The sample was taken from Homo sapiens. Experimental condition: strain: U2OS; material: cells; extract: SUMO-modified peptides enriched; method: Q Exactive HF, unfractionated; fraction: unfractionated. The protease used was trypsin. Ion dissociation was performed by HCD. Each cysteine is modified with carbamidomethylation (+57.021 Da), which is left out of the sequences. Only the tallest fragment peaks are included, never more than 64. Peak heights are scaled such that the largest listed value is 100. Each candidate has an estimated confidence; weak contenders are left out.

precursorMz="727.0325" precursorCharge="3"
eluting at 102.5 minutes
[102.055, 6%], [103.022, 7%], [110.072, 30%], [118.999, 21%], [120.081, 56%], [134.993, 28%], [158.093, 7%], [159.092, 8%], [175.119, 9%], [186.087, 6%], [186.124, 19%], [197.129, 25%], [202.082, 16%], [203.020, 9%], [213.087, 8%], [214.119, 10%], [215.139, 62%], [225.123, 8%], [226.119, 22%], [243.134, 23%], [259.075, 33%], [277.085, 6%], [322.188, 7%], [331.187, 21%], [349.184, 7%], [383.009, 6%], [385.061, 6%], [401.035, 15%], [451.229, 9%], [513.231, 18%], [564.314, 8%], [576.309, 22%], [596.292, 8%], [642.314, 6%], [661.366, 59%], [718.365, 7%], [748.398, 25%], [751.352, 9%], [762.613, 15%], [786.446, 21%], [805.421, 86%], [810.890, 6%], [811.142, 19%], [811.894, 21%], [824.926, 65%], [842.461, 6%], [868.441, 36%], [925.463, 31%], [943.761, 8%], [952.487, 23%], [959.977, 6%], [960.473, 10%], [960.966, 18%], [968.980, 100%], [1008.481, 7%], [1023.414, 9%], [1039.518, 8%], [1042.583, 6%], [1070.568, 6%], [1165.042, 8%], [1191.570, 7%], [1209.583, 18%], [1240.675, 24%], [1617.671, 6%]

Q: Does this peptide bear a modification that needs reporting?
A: Negative.

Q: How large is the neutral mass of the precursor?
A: From (m/z − 1.00728) × 3 we get 2178.076 Da.

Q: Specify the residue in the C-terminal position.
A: R = arginine.

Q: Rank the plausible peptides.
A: ELSNSPLRENSFGSPLEFR 99%

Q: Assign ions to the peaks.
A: 968.980 -> y17²⁺, 805.421 -> y7, 824.926 -> y14²⁺, 215.139 -> a2, 661.366 -> y5, 120.081 -> imm. F, 868.441 -> y15²⁺, 925.463 -> y16²⁺, 748.398 -> y6, 243.134 -> b2, 952.487 -> y8, 226.119 -> y3²⁺, 331.187 -> y5²⁺, 513.231 -> b5-H2O, 1209.583 -> b11-H2O, 202.082 -> SN internal, 960.473 -> y17-NH3²⁺, 175.119 -> y1, 751.352 -> b14-NH3²⁺, 451.229 -> y3, 564.314 -> y4, 225.123 -> b2-H2O, 1039.518 -> y9, 322.188 -> y2, 158.093 -> y1-NH3, 102.055 -> a1, 959.977 -> y17-H2O²⁺

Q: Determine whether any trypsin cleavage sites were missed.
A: Yes; the enzyme missed 1, after R8.

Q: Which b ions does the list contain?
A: b2.

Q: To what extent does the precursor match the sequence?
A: The calculated m/z equals 727.0308; accordingly, the error equals +2.3 ppm.